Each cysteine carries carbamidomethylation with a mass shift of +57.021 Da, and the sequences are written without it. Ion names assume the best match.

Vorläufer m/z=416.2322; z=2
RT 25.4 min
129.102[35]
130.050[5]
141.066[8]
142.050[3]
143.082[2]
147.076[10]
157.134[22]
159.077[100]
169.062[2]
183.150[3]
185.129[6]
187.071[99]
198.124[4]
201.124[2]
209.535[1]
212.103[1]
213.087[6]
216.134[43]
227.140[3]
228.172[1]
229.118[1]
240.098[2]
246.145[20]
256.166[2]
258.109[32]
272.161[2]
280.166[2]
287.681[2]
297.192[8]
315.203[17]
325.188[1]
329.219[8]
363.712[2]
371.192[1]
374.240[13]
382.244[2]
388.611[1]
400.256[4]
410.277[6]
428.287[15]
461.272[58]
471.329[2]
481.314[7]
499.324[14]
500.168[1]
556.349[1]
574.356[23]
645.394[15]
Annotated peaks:
147.076	y1 +Q
246.145	y2 +V
374.240	y3 +K
461.272	y4 +S
574.356	y5 +I
287.681	y5++
645.394	y6 +A
187.071	b2 +DA
258.109	b3 +A
371.192	b4 +I
130.050	y1-NH3
229.118	y2-NH3
556.349	y5-H2O
169.062	b2-H2O
240.098	b3-H2O
159.077	a2
143.082	int(AA)
157.134	int(AI-CO)
185.129	int(AI)
198.124	int(SK-H2O)
201.124	int(IS)
216.134	int(SK)
228.172	int(KV)
256.166	int(AAI)
272.161	int(AIS)
297.192	int(SKV-H2O)
315.203	int(SKV)
329.219	int(ISK)
400.256	int(AISK)
428.287	int(ISKV)
Peptide candidates:
1. DAAISKVQ [99%]
Mods: none
Molecular formula: C35H62N10O13
Monoisotopic mass: 830.4498 Da
Backbone bonds with an ion: 6 of 7
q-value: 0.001
Peptide ends: one end was not made by the enzyme

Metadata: Digestion enzyme: Asp-N. The peptide ions were fragmented by HCD; the mass spectrometer was Orbitrap Exploris 480.